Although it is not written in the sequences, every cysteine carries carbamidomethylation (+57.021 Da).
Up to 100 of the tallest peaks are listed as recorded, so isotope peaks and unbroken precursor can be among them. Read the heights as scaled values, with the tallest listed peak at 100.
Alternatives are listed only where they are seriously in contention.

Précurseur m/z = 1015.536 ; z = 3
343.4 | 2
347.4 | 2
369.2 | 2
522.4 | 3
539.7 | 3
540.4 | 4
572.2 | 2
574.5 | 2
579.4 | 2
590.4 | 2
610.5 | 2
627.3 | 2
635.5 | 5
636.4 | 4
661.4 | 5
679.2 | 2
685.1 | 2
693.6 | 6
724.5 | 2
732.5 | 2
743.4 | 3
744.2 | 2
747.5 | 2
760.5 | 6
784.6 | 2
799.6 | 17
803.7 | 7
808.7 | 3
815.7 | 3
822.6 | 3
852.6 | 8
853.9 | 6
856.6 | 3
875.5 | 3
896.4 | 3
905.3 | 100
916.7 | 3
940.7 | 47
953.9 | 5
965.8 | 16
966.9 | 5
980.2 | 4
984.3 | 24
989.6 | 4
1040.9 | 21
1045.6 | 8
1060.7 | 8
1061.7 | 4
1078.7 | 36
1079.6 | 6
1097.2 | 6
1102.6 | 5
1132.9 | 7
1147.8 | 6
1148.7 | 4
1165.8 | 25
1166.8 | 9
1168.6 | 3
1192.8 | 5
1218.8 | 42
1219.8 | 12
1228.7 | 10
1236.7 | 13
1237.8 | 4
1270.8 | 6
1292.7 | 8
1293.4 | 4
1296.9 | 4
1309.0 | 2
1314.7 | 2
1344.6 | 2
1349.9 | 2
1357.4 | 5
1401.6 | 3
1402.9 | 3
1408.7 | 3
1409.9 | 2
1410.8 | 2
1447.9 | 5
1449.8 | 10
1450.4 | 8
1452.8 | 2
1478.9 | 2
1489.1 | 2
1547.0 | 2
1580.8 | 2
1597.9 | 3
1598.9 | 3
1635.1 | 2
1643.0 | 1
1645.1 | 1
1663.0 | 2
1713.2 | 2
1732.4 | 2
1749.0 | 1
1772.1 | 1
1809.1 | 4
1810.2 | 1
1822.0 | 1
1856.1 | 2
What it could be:
* [Delta:H(2)C(2)]-TVLLSIQALLSAPNPDDPLANDVAEQWK (highly likely, 85%)
Modifications: an acetaldehyde adduct on the N-terminus; Calculated monoisotopic mass: 3043.5866 Da; Source protein: Ubiquitin-conjugating enzyme E2 N (UBE2N, P61088); Order not shown by the fragments: T1-L4, I6-Q7, P15-D16, P18-L19, Q26-W27
Fragment ions:
905.3 → y(16)++
940.7 → y(17)++
1218.8 → b(12)-H2O
1078.7 → b(10)
1165.8 → b(11)
984.3 → y(18)++ or b(19)-H2O++
1040.9 → y(19)++
799.6 → y(14)++
965.8 → b(9)
1236.7 → b(12)
1219.8 → b(12)-H2O 13C
1449.8 → b(27)++
1166.8 → b(11) 13C
1060.7 → y(9)
1292.7 → b(25)++
852.6 → b(8)
1132.9 → y(21)++
1097.2 → y(20)++
1079.6 → b(10) 13C
693.6 → y(12)++
1270.8 → y(11)
760.5 → y(6)
1147.8 → b(11)-H2O
661.4 → y(5)
1447.9 → b(14)
966.9 → b(9) 13C
1192.8 → b(23)++
635.5 → b(6)-H2O
989.6 → y(8)
540.4 → b(5)
1148.7 → b(11)-H2O 13C
1809.1 → y(16)
1296.9 → y(24)++
1237.8 → b(12) 13C
856.6 → y(15)++
1598.9 → y(14) 13C
1597.9 → y(14)
875.5 → y(7)
724.5 → b(14)++
590.4 → y(4)
1810.2 → y(16) 13C

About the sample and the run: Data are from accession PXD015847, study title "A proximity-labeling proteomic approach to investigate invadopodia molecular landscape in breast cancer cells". Taxon: Homo sapiens. Recorded for this sample: strain: MDA-MB-231; material: cells; extract: avidin pulldown of biotinylated proteins. Digestion: trypsin. Instrument | LTQ Orbitrap Velos. Fragment masses are of low resolution, good to about 0.5 m/z.